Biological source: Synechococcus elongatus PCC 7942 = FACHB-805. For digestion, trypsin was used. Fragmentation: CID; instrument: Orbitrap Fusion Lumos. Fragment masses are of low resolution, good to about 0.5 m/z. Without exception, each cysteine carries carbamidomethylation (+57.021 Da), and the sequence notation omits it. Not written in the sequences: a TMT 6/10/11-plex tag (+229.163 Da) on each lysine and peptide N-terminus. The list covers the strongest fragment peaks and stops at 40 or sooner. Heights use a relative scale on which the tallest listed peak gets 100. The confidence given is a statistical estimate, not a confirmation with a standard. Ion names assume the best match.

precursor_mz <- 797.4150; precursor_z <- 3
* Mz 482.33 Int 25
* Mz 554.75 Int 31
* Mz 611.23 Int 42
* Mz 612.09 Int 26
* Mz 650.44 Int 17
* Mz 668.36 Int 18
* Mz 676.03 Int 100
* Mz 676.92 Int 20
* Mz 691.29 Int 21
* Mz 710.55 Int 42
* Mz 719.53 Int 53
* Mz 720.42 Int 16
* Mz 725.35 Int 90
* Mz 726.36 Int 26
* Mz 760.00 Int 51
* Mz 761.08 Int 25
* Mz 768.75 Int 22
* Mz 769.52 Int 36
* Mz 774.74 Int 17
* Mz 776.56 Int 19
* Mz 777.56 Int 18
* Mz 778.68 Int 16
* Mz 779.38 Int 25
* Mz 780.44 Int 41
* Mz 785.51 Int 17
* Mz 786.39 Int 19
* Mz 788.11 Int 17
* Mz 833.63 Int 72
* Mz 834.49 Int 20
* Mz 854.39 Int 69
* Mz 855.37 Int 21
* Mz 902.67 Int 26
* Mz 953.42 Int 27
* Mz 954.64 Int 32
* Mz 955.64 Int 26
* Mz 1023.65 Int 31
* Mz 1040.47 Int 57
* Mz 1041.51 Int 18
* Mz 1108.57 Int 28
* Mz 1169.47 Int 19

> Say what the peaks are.
y4	482.33
y5	611.23
y6	668.36
y7	725.35
y8	854.39
y9	953.42
y10	1040.47
y11	1169.47
b7++	554.75
b9++	676.03
b10++	719.53
b11++	768.75
b12++	833.63
b10-H2O++	710.55
b11-H2O++	760.00
y18++ or b16++	1023.65
b7 or b18++	1108.57
y7 isotope	726.36
y8 isotope	855.37
y10 isotope	1041.51

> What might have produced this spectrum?
  DRPYSFLLESVEGGEHLGR (confidence 99%)

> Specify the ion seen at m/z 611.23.
The ion at m/z 611.23 is y5, corresponding to the last 5 residues (EHLGR), charge 1+.